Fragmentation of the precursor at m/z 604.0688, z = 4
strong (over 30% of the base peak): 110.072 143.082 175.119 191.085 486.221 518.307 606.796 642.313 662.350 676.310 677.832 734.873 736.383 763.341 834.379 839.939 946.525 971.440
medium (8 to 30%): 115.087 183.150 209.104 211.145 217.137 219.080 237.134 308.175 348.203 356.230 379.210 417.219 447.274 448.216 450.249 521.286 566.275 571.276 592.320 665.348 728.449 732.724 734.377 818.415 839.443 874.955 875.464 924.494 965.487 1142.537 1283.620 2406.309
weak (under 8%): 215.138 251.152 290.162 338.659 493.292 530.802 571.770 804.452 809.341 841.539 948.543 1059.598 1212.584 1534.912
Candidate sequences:
* SMPLHVAPLLAAAGLHASPMSADR	99%
Modified residues: none
Elemental formula: C105H173N31O30S2
Monoisotopic mass: 2412.2406 Da
Share of listed intensity explained: 85%
Backbone bonds with an ion: 17 of 23
Neutral mass: 2412.246 Da
Order not shown by the fragments: S1-M2, P3-L4, G14-L15, P19-M20, S21-D23
Identified fragments:
175.119  y1 +R
448.216  y4 +SAD
676.310  y6 +PM
338.659  y6^2
763.341  y7 +S
834.379  y8 +A
971.440  y9 +H
486.221  y9^2
571.276  y11^2 +GL
1212.584  y12 +A
606.796  y12^2
1283.620  y13 +A
642.313  y13^2
677.832  y14^2 +A
734.377  y15^2 +L
839.443  y17^2 +PL
874.955  y18^2 +A
924.494  y19^2 +V
662.350  y20^3 +H
219.080  b2 +SM
566.275  b5 +PLH
665.348  b6 +V
736.383  b7 +A
417.219  b8^2 +P
946.525  b9 +L
1059.598  b10 +L
191.085  a2
115.087  internal AA-CO
143.082  internal AA
183.150  internal PL-CO
209.104  internal HA
211.145  internal PL
237.134  internal HV
251.152  internal LH
308.175  internal HVA
348.203  internal PLH
379.210  internal AGLH
447.274  internal PLHV
518.307  internal PLHVA
110.072  imm(H)
734.873  y15^2+i
839.939  y17^2+i

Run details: Sample source (organism): Homo sapiens. MS/MS fragmentation: HCD.